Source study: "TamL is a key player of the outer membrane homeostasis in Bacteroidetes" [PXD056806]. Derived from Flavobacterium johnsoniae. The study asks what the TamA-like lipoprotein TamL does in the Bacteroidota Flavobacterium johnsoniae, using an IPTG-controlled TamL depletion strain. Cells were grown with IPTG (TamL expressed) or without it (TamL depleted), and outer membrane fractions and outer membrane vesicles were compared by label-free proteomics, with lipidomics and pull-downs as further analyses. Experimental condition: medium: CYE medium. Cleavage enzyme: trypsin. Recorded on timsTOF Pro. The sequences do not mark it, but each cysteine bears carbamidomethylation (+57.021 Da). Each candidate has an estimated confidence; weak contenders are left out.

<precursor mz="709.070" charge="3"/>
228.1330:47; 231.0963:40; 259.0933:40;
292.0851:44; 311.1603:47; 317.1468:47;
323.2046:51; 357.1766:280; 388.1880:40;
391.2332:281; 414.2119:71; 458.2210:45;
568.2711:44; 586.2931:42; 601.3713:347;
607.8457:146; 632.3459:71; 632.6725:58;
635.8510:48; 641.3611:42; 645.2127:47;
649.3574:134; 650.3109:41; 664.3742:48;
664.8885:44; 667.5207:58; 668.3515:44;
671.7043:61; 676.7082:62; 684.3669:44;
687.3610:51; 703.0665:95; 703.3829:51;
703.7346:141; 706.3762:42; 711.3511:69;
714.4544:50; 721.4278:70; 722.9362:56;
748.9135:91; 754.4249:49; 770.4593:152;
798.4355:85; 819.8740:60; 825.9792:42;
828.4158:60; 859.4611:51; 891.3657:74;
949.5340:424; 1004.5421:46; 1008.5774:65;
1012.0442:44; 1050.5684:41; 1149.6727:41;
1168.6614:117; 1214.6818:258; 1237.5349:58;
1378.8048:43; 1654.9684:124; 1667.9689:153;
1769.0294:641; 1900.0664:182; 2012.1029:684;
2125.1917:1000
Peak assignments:
  228.1330 b2
  231.0963 int ET
  259.0933 int EE
  357.1766 b3
  391.2332 y3
  458.2210 b4
  568.2711 b5-18
  601.3713 y5
  607.8457 y10^2
  649.3574 b11^2
  664.3742 y11^2
  703.0665 precursor-18^3
  703.3829 precursor-17^3
  706.3762 b12^2
  714.4544 y6
  770.4593 y13^2
  798.4355 b7
  825.9792 y14-17^2
  859.4611 b15-17^2
  949.5340 y16^2
  1168.6614 b10
  1214.6818 y10
  1667.9689 y14
  1769.0294 y15
  2012.1029 y17
  2125.1917 precursor
Peptide call: LNETQVLLKEENIPIPFK
Confidence: almost certain, 99%
PTMs: none | Chemical formula: C98H161N23O29 | Source protein: protein-tyrosine-phosphatase (SAMN05444388_102574, A0A1M5JK53) | Residues: 77-94 | Taxon: Flavobacterium johnsoniae | Precursor neutral mass: 2124.188 Da | Stretches of unproven order: V6-L7, K9-E10, P14-I15, P16-K18